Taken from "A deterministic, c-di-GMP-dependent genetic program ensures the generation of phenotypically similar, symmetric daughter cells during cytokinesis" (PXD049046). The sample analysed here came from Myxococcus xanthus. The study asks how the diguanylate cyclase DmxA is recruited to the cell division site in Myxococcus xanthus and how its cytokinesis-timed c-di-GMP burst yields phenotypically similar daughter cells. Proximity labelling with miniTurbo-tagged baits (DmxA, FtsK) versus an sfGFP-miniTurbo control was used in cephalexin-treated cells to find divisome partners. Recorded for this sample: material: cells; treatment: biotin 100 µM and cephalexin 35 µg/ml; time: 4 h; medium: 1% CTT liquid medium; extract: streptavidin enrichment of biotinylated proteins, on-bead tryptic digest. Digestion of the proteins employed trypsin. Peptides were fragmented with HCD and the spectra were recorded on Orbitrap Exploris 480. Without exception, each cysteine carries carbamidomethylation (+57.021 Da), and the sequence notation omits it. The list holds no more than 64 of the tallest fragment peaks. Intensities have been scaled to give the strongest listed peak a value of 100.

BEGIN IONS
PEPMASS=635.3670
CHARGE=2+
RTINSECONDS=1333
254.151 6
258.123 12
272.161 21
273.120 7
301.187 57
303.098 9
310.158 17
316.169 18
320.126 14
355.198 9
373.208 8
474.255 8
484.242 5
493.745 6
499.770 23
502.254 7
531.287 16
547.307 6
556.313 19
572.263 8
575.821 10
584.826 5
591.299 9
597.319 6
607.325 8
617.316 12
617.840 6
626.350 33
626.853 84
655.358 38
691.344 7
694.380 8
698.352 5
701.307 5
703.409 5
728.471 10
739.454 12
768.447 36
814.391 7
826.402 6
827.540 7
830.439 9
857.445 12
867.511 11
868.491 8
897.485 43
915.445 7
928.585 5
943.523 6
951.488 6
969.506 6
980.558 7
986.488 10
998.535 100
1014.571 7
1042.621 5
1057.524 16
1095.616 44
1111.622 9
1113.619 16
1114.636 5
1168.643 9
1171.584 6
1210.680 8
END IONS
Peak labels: 531.287 is y5; 830.439 is y8; 943.523 is y9; 1014.571 is y10; 1113.619 is y11; 739.454 is b7; 867.511 is b9; 1095.616 is b11; 273.120 is y2-NH3; 626.350 is precursor-H2O 2+; 626.853 is precursor-NH3 2+
Best hit: RVALGLEGALDR
Probability: 99%
Mods: none | Elemental formula: C54H96N18O17 | Monoisotopic mass: 1268.7201 Da | Error: -0.5 ppm | Explained intensity: 26% | Protein match: Tryptophan 2,3-dioxygenase (Q4VPT1) | Species: Myxococcus xanthus | Neutral mass: 1268.719 Da